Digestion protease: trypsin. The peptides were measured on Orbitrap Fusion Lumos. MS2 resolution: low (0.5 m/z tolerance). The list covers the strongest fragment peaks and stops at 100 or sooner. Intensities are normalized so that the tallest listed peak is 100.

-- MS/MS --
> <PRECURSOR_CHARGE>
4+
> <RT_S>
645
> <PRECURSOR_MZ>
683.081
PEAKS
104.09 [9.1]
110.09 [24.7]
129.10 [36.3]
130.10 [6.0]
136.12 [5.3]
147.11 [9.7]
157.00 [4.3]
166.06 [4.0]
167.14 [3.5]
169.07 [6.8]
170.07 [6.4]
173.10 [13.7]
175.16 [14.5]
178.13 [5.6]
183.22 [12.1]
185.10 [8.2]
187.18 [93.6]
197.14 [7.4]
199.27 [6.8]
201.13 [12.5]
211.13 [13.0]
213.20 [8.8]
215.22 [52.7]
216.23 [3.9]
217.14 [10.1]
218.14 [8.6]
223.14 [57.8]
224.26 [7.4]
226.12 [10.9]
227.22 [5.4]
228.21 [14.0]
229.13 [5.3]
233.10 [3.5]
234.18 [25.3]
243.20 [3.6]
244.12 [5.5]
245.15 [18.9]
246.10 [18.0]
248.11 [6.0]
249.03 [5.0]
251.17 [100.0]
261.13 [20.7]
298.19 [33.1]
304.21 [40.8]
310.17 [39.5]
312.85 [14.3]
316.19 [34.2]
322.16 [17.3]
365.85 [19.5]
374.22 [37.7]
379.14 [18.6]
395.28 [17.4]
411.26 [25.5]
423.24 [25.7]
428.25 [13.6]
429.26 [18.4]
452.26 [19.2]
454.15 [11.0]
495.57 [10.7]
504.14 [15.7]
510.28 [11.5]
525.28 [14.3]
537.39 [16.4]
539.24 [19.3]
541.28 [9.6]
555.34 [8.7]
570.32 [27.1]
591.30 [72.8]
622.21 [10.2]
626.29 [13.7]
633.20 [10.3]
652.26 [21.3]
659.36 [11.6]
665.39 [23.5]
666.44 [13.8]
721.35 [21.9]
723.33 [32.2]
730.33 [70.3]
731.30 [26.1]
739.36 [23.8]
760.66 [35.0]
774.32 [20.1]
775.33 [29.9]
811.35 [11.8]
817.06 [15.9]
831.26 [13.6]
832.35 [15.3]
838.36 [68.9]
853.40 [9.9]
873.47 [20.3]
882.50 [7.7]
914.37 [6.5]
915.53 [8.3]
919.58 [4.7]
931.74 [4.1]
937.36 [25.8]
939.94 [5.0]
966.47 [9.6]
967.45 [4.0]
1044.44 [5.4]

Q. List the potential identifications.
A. IHQC[+57.0215]ISINMLADKLNM[+15.9949]TPEEAER
Reliability: probable
Competing matches: IHQC[+57.0215]ISINM[+15.9949]LADKLNMTPEEAER (unlikely)
The site of the modification is ambiguous.

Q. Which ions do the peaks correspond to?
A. 104.09 = immonium M, 110.09 = immonium H, 175.16 = y1, 223.14 = a2, 233.10 = b2-H2O, 251.17 = b2, 304.21 = y2, 365.85 = y6++, 379.14 = b3, 504.14 = y4, 539.24 = b4, 633.20 = y5, 652.26 = b5, 721.35 = b6-H2O, 730.33 = y6, 731.30 = y6 isotope, 739.36 = b6, 760.66 = y13++, 817.06 = y14++, 831.26 = y7, 882.50 = y15++, 966.47 = b8, 967.45 = b8 isotope

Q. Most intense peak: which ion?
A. Identity of m/z 251.17: b2 - the first 2 residues (IH), charge 1+.

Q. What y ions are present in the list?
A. y1, y2, y4, y5, y6, y7, y13, y14 and y15.